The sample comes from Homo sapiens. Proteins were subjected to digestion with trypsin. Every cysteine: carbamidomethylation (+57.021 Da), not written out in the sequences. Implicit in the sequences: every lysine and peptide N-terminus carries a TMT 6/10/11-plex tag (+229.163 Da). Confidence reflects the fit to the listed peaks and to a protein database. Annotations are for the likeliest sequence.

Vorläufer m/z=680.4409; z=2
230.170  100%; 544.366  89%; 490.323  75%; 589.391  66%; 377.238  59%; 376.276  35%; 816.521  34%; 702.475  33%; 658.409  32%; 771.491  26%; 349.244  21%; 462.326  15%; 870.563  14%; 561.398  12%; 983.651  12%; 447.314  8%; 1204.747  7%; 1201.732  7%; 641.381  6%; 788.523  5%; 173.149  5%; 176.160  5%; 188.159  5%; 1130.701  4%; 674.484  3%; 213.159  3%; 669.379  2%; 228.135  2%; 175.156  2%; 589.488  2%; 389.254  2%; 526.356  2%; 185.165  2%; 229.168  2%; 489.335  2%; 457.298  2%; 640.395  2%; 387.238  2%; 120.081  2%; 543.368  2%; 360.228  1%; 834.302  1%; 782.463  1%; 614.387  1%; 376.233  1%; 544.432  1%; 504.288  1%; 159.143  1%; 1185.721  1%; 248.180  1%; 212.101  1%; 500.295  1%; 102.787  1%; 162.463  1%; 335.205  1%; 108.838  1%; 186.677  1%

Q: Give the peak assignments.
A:
Imm-F	120.081
int. LV-CO	185.165
int. NP	212.101
int. LV	213.159
int. LN	228.135
whole tag	230.170
a(1)	349.244
y(1)	376.276
b(1)	377.238
y(2)	447.314
a(2)	462.326
b(2)	490.323
y(3)-H2O	526.356
y(3)	544.366
a(3)	561.398
b(3)	589.391
y(4)-H2O	640.395
y(4)-NH3	641.381
y(4)	658.409
a(4)	674.484
b(4)	702.475
y(5)	771.491
a(5)	788.523
b(5)	816.521
y(6)	870.563
y(7)	983.651

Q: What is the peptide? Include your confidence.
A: FLVLNPAK (99%)

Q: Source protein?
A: MAP/microtubule affinity-regulating kinase 4 (MARK4, Q96L34), residues 290 to 297.

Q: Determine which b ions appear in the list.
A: b1, b2, b3, b4 and b5.

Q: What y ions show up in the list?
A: y1, y2, y3, y4, y5, y6 and y7.